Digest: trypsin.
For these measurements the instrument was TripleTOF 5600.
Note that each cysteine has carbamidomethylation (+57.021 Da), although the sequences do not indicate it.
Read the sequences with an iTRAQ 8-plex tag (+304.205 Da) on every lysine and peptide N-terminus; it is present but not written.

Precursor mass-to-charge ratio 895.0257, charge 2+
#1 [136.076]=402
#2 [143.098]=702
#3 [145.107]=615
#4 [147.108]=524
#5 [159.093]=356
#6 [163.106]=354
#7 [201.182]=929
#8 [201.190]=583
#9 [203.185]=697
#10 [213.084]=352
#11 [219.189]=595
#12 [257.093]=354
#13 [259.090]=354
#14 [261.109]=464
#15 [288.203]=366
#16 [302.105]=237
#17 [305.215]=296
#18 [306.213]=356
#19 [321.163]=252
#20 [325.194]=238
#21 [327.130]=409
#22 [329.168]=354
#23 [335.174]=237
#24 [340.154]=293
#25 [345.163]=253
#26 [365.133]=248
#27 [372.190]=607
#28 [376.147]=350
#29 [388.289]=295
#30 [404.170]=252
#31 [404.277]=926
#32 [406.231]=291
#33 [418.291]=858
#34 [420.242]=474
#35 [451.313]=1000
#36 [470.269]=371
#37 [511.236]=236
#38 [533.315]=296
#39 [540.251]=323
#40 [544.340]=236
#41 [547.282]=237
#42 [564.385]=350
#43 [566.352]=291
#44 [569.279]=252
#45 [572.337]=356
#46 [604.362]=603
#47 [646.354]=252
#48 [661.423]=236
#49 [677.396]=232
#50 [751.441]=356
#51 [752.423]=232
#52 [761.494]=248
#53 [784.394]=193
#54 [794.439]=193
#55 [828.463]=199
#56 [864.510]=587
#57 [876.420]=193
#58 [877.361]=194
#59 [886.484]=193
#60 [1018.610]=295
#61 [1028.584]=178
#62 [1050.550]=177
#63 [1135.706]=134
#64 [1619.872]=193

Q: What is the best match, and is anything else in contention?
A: VEAFLITMEK (confident, 98%)

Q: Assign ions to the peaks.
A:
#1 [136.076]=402 ?
#2 [143.098]=702 ?
#3 [145.107]=615 ?
#4 [147.108]=524 ?
#5 [159.093]=356 ?
#6 [163.106]=354 ?
#7 [201.182]=929 ?
#8 [201.190]=583 ?
#9 [203.185]=697 ?
#10 [213.084]=352 ?
#11 [219.189]=595 ?
#12 [257.093]=354 ?
#13 [259.090]=354 ?
#14 [261.109]=464 ?
#15 [288.203]=366 ?
#16 [302.105]=237 ?
#17 [305.215]=296 ?
#18 [306.213]=356 ?
#19 [321.163]=252 ?
#20 [325.194]=238 ?
#21 [327.130]=409 ?
#22 [329.168]=354 ?
#23 [335.174]=237 ?
#24 [340.154]=293 ?
#25 [345.163]=253 ?
#26 [365.133]=248 ?
#27 [372.190]=607 ?
#28 [376.147]=350 ?
#29 [388.289]=295 ?
#30 [404.170]=252 ?
#31 [404.277]=926 b1
#32 [406.231]=291 ?
#33 [418.291]=858 ?
#34 [420.242]=474 ?
#35 [451.313]=1000 y1
#36 [470.269]=371 ?
#37 [511.236]=236 ?
#38 [533.315]=296 b2
#39 [540.251]=323 ?
#40 [544.340]=236 ?
#41 [547.282]=237 ?
#42 [564.385]=350 ?
#43 [566.352]=291 ?
#44 [569.279]=252 ?
#45 [572.337]=356 ?
#46 [604.362]=603 b3
#47 [646.354]=252 ?
#48 [661.423]=236 ?
#49 [677.396]=232 ?
#50 [751.441]=356 b4
#51 [752.423]=232 ?
#52 [761.494]=248 ?
#53 [784.394]=193 ?
#54 [794.439]=193 y4-H2O
#55 [828.463]=199 ?
#56 [864.510]=587 b5
#57 [876.420]=193 ?
#58 [877.361]=194 ?
#59 [886.484]=193 ?
#60 [1018.610]=295 ?
#61 [1028.584]=178 ?
#62 [1050.550]=177 ?
#63 [1135.706]=134 ?
#64 [1619.872]=193 ?

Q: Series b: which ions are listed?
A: b1, b2, b3, b4 and b5.